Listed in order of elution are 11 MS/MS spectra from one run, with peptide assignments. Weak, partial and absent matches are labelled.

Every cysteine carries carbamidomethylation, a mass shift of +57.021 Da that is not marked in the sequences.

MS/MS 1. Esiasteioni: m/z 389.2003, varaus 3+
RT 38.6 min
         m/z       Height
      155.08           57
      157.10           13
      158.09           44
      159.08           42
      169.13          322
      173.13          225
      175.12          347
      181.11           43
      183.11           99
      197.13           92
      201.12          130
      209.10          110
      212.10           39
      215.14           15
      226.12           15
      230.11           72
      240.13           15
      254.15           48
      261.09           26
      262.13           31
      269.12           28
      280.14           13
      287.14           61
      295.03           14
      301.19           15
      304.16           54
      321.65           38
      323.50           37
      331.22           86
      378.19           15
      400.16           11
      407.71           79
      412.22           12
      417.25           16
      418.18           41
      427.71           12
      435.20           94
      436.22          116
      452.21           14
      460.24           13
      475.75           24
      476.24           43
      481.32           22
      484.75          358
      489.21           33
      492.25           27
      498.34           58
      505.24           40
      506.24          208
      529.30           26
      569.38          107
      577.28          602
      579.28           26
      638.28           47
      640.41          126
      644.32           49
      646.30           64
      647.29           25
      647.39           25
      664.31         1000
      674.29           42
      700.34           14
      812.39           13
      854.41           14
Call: not identified

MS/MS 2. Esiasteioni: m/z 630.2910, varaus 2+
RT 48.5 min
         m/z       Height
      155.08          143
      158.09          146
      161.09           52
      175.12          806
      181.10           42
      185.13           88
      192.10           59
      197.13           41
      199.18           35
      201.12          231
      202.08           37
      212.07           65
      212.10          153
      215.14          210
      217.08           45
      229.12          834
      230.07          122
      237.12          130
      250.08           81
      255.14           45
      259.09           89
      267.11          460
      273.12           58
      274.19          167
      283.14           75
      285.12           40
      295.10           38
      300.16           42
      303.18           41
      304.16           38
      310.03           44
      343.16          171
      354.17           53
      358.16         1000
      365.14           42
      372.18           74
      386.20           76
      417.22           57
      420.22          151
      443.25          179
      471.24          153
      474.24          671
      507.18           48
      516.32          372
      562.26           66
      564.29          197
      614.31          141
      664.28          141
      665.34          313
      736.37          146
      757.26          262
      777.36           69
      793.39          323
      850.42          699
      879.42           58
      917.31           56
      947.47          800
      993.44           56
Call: unassigned

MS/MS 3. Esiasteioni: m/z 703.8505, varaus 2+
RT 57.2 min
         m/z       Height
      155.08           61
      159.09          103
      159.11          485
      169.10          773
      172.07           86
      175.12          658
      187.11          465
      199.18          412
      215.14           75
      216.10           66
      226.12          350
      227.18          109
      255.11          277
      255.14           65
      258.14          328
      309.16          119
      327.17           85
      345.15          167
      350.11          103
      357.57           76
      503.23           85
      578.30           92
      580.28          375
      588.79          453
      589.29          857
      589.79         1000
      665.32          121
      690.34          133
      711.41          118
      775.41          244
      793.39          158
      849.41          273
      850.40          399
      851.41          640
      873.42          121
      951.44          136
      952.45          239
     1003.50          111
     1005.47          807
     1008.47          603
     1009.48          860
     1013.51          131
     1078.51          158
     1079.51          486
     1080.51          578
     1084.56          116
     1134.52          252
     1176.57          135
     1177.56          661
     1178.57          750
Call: unassigned

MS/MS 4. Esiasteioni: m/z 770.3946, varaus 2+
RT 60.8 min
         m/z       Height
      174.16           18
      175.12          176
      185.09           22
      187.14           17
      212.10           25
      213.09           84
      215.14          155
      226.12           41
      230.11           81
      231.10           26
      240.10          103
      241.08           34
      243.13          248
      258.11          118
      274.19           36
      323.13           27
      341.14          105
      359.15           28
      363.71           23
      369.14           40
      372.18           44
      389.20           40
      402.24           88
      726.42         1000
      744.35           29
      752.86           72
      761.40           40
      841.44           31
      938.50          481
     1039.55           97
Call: no peptide assigned
Some peaks fit a peptide that may have been co-isolated: LEEQTPDPQVQVR (2+, m/z 769.89): y_1+ 175.12, b_2+ 243.13, y_2+ 274.19, b_3+ 372.18, y_3+ 402.24, y_6+ 726.42, y_8+ 938.50, y_9+ 1039.55

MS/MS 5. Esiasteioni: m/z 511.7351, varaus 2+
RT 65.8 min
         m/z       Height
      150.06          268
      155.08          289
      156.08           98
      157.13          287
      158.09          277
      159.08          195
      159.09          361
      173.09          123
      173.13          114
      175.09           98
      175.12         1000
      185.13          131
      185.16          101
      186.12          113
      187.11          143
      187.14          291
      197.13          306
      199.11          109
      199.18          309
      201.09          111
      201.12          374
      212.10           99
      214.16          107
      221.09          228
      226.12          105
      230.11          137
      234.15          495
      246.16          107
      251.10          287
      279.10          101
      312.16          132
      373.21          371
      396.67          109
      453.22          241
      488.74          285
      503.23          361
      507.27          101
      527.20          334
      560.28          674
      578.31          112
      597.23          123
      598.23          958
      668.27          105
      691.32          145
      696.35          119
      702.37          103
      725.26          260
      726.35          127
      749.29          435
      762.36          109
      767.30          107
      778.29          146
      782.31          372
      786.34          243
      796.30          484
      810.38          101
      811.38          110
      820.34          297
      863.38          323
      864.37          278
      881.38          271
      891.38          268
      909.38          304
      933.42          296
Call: no confident match

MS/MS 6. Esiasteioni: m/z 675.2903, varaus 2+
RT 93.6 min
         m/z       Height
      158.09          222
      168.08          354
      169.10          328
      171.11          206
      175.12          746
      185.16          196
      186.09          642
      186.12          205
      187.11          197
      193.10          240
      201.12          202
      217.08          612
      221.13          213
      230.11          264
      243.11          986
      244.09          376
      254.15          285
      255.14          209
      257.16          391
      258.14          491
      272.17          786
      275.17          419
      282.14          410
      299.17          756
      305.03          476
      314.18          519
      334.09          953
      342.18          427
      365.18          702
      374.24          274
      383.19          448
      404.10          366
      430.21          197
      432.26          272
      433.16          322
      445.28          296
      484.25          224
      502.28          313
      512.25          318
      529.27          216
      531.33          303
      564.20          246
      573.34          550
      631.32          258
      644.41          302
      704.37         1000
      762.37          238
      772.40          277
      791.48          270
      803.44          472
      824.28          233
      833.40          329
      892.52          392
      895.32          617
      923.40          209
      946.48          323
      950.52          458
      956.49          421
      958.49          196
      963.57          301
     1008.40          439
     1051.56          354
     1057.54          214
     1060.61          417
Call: none found
Some peaks fit a peptide that may have been co-isolated: QGLTFVMGAAVQK (2+, m/z 675.36): b_2+ 186.09, y_2+ 275.17, b_3+ 299.17, y_3+ 374.24, y_4+ 445.28, y_6+ 573.34, y_7+ 704.37, y_8+ 803.44, y_9+ 950.52, y_10+ 1051.56

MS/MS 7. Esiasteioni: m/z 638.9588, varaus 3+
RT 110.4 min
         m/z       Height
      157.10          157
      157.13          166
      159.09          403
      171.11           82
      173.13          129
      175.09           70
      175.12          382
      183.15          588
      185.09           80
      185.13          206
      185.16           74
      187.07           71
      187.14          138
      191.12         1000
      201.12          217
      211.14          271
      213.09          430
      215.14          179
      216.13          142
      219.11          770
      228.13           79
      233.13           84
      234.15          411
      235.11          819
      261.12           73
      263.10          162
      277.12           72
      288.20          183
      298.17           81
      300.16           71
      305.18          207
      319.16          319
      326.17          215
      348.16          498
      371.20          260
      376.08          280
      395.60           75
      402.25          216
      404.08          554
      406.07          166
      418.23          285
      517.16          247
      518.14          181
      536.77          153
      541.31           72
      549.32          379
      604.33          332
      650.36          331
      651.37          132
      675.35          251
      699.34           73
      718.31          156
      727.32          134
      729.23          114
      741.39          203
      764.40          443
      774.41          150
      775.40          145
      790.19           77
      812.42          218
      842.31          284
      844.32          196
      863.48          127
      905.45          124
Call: no reliable match

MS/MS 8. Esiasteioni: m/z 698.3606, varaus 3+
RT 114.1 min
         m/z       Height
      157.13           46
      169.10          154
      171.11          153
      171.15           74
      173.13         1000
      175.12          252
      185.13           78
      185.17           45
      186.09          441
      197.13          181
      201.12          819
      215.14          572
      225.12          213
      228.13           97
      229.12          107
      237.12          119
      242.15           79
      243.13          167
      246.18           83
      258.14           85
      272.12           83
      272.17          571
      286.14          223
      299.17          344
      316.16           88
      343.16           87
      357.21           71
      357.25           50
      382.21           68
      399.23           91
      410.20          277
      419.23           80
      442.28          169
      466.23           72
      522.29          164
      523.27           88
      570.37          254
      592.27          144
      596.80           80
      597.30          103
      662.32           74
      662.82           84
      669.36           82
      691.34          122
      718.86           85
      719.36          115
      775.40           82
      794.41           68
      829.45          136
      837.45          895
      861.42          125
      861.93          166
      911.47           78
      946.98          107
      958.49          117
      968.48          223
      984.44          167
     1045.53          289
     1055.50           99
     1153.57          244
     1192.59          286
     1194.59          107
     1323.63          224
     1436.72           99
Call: none found

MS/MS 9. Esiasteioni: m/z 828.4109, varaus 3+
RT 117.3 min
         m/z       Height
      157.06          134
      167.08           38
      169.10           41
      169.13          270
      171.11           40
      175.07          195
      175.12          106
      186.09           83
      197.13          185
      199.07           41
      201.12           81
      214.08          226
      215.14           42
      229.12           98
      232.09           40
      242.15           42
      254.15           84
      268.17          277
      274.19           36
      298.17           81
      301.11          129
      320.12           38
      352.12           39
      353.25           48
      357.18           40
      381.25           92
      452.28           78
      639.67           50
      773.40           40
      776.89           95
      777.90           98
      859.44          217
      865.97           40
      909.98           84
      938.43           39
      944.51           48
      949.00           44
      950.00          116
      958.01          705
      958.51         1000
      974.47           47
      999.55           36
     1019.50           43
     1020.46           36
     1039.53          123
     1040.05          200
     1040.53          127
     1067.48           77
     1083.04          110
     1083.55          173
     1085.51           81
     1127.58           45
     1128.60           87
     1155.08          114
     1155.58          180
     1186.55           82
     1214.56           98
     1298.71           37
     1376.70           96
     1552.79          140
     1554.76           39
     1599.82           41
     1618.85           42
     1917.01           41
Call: unidentified

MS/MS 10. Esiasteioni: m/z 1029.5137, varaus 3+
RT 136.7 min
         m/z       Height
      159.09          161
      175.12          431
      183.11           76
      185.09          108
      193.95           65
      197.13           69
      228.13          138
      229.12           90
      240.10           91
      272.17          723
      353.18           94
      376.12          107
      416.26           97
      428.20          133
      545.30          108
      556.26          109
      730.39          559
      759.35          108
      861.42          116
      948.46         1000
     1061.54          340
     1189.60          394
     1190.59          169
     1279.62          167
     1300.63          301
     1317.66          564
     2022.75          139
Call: unknown
Some peaks fit a peptide that may have been co-isolated: TTEPMAQQLAWLGQNVQQLSMGQEQLR (3+, m/z 1029.18): y_1+ 175.12, y_3+ 416.26, y_4+ 545.30, y_6+ 730.39, y_7+ 861.42, y_8+ 948.46, y_9+ 1061.54, y_10+ 1189.60, y_11+ 1317.66

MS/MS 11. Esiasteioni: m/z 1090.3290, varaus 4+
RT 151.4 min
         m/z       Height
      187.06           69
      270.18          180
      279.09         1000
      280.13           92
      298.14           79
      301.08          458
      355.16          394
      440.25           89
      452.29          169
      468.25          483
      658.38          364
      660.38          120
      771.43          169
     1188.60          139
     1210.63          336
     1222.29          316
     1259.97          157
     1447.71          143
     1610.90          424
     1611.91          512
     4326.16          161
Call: no peptide assigned

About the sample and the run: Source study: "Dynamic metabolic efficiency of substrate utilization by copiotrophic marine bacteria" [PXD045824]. Organisms in this study: Alteromonas macleodii and Ruegeria pomeroyi DSS-3. The sample: strain: DSS-3; material: cells; medium: acetate. The proteins had been digested by trypsin. Mass spectrometer used: Orbitrap Fusion.